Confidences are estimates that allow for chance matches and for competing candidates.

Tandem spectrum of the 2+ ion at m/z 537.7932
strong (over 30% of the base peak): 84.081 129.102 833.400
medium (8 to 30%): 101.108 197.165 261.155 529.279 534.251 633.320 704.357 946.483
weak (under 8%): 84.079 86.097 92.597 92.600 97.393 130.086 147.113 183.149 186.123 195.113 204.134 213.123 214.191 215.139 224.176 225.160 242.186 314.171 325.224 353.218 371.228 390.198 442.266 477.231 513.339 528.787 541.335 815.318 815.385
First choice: KIEAVGSEGGK - secure, 99%
Mods: none | Explained intensity: 92% | Bond coverage: 10 of 10 | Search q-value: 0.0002 | Taxon: Porites lobata | Precursor neutral mass: 1073.572 Da | Stretches of unproven order: none
Peaks accounted for: 84.081 imm. K-NH3, 86.097 imm. L/I, 101.108 a1, 129.102 y1-H2O, 130.086 y1-NH3, 147.113 y1, 186.123 y2-H2O, 204.134 y2, 214.191 a2, 224.176 b2-H2O, 225.160 b2-NH3, 242.186 b2, 261.155 y3, 314.171 internal-IEA, 353.218 b3-H2O, 371.228 b3, 390.198 y4, 442.266 b4, 477.231 y5, 513.339 a5, 528.787 precursor-H2O(2+), 529.279 precursor-NH3(2+), 534.251 y6, 541.335 b5, 633.320 y7, 704.357 y8, 815.385 y9-H2O, 833.400 y9, 946.483 y10

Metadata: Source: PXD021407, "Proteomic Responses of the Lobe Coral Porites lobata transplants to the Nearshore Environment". The sample derives from Porites lobata. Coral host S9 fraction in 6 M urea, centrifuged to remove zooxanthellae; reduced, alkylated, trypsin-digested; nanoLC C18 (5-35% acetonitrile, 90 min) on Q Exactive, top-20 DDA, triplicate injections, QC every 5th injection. Sample conditions: material: coral fragment; extract: host S9 post-mitochondrial protein fraction, tryptic digest. Protease: trypsin. The instrument was Q Exactive, and the fragmentation method was HCD.